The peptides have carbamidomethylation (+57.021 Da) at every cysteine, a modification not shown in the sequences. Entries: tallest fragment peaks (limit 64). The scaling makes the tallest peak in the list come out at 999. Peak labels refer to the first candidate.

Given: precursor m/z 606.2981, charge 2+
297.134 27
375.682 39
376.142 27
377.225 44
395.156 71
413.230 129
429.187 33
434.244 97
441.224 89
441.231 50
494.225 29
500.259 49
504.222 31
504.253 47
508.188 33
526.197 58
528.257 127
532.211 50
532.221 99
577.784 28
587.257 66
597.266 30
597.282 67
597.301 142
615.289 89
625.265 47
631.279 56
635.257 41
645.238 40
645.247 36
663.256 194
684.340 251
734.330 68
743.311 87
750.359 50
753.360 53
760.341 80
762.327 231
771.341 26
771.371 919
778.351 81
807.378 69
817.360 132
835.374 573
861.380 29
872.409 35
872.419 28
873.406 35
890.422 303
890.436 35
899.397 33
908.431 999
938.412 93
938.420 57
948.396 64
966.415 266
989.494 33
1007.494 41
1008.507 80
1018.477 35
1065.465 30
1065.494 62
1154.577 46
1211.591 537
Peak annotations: 377.225 = y3 +MVK | 434.244 = y4 +G | 597.301 = y5 +Y | 684.340 = y6 +S | 771.371 = y7 +S | 908.431 = y8 +H | 1007.494 = y9 +V | 504.253 = y9++ | 1154.577 = y10 +F | 577.784 = y10++ | 441.224 = b4 | 528.257 = b5 +S | 615.289 = b6 +S | 778.351 = b7 +Y | 835.374 = b8 +G | 966.415 = b9 +M | 753.360 = y7-H2O | 890.422 = y8-H2O | 989.494 = y9-H2O | 597.282 = b6-H2O | 760.341 = b7-H2O | 817.360 = b8-H2O | 948.396 = b9-H2O | 413.230 = a4 | 500.259 = a5 | 750.359 = a7 | 807.378 = a8 | 938.420 = a9 | 1211.591 = precursor | 395.156 = int(SSYG)
Suggested sequence: GFVHSSYGMVK - 99%
Precursor error: +1.0 ppm | Backbone bonds with an ion: 9 of 10 | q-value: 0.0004 | Protein match: DUF4843 domain-containing protein (D1632_03605, A0A3M7LHJ0) | Residues: 215-225 | Species: Chryseobacterium nematophagum | Cleavage: one end was not made by the enzyme | Order not shown by the fragments: V10-K11

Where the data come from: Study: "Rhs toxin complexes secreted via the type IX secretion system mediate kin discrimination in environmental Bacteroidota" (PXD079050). Species: Chryseobacterium nematophagum. The sample: material: culture supernatant (secreted proteins); genotype: wild type; time: overnight culture; extract: TCA precipitation. Enzymatic digestion was performed using trypsin. Measured on timsTOF HT.